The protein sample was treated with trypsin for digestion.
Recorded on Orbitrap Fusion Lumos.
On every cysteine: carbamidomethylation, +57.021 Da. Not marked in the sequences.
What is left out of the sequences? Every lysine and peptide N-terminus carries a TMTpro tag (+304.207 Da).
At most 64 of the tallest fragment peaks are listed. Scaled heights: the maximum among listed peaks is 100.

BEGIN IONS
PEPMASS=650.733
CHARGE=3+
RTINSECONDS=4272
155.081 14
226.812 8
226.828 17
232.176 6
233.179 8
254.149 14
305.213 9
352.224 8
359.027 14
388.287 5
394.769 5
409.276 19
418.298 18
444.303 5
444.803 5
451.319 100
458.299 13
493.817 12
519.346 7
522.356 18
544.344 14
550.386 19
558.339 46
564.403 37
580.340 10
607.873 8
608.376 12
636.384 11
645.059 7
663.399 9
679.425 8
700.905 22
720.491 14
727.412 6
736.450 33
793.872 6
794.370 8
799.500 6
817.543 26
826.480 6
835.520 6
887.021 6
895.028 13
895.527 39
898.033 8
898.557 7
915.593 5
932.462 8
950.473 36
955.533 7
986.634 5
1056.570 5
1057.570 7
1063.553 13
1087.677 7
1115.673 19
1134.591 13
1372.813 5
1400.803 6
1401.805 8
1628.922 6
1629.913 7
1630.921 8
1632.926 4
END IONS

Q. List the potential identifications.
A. RLELVAEVGEVK (0.99)

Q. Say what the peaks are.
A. 451.319 [y_1 +K] | 550.386 [y_2 +V] | 679.425 [y_3 +E] | 736.450 [y_4 +G] | 835.520 [y_5 +V] | 352.224 [b_3^2 +RLE] | 915.593 [b_5 +LV] | 458.299 [b_5^2] | 986.634 [b_6 +A] | 493.817 [b_6^2] | 1115.673 [b_7 +E] | 558.339 [b_7^2] | 607.873 [b_8^2 +V] | 636.384 [b_9^2 +G] | 1400.803 [b_10 +E] | 700.905 [b_10^2] | 799.500 [b_4-NH3] | 1087.677 [a_7] | 1372.813 [a_10] | 645.059 [precursor-NH3^3] | 305.213 [whole tag] | 608.376 [b_8^2 M+1] | 1401.805 [b_10 M+1]